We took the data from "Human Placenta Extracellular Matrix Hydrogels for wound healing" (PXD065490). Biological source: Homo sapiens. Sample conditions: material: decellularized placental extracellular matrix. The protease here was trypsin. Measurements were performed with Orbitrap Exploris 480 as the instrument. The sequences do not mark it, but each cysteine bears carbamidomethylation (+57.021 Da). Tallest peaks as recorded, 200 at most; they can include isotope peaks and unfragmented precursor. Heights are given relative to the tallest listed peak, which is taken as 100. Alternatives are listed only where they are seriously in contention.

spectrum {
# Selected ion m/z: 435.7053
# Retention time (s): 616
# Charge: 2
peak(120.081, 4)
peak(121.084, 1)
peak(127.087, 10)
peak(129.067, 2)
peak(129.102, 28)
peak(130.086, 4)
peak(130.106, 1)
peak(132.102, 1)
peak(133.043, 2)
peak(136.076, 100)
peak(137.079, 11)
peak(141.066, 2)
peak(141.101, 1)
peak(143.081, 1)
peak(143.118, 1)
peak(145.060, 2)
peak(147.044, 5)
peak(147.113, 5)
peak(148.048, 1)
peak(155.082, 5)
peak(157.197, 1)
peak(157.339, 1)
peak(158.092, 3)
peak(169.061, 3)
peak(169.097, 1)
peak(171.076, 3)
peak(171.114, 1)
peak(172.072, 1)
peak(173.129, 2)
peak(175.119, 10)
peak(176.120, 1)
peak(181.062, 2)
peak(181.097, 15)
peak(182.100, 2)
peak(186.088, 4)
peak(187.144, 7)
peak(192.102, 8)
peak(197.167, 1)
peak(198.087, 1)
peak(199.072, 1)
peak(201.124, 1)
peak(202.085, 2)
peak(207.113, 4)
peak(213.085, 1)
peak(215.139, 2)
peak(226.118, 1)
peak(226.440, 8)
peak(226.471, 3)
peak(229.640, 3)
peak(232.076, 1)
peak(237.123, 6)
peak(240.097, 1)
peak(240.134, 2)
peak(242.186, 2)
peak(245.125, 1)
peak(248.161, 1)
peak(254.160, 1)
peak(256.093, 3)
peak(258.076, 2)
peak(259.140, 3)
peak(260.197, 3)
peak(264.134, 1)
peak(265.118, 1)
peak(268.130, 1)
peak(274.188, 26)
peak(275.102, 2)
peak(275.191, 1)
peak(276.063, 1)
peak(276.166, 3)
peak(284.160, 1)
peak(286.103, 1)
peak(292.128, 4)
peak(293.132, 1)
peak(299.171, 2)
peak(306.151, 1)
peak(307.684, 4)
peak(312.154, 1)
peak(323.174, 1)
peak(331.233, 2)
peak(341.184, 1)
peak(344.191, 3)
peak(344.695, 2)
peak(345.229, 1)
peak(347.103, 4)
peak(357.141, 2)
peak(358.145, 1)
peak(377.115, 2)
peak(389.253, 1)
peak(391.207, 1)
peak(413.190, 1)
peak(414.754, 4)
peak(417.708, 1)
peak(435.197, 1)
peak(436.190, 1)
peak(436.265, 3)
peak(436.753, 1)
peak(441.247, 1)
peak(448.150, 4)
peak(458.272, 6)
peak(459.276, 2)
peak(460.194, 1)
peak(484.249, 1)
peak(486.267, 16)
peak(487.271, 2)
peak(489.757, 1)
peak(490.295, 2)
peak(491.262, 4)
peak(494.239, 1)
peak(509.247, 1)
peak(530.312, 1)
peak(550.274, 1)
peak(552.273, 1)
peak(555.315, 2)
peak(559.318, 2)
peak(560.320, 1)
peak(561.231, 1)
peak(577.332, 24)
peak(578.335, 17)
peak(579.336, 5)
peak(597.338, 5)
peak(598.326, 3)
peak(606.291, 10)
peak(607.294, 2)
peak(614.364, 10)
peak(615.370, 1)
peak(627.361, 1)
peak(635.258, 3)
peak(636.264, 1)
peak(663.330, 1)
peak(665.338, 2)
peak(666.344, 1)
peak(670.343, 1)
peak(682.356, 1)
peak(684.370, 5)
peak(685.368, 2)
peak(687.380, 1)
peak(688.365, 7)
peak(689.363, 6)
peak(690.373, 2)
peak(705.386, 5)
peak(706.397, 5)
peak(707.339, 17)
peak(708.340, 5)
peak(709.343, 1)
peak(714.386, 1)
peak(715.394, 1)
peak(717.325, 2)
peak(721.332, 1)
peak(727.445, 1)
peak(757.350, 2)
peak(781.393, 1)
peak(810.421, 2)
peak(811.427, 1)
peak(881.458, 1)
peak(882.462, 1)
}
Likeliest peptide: YTDCAIK
Reliability: fairly high
Modified residues: only the fixed ones; Error: +0.9 ppm; Bonds covered: 6 of 6; Observed mass: 869.396 Da; Order taken from the database: none
Explained peaks: 129.10 is y1-H2O, 130.09 is y1-NH3, 130.11 is y1-H2O+i, 133.04 is Imm-C(cam), 136.08 is Imm-Y, 137.08 is Imm-Y+i, 147.11 is y1, 237.12 is a2, 242.19 is y2-H2O, 260.20 is y2, 265.12 is b2, 331.23 is y3, 347.10 is int(DCA), 377.12 is int(TDC), 448.15 is int(TDCA), 491.26 is y4, 606.29 is y5, 607.29 is y5+i, 707.34 is y6, 708.34 is y6+i, 709.34 is y6+2i